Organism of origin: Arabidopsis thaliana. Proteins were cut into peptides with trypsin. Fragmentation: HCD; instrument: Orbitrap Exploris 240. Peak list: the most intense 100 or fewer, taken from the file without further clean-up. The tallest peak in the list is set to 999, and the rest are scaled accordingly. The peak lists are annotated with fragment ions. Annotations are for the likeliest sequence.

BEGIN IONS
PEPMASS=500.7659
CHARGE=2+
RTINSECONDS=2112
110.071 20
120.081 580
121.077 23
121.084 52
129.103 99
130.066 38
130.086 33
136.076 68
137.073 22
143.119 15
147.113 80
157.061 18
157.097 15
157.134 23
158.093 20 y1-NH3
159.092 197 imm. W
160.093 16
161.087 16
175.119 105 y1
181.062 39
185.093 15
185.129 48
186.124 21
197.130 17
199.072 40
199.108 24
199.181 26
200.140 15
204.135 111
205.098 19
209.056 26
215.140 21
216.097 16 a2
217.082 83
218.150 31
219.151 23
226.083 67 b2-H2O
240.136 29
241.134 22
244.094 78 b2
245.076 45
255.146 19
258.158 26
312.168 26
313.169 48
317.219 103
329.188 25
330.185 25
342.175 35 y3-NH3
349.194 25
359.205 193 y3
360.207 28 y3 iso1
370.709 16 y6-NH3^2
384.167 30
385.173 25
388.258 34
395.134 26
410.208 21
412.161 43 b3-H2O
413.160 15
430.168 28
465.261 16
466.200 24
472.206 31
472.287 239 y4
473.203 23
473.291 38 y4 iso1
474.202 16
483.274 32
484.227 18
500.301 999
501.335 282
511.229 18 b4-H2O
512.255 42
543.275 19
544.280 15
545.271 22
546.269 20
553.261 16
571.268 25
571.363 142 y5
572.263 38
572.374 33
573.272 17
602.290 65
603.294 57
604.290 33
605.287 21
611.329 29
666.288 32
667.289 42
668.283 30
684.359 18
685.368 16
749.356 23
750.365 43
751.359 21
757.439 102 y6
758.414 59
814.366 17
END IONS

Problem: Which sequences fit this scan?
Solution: ENWVLPSR
Confidence: near certain, 99%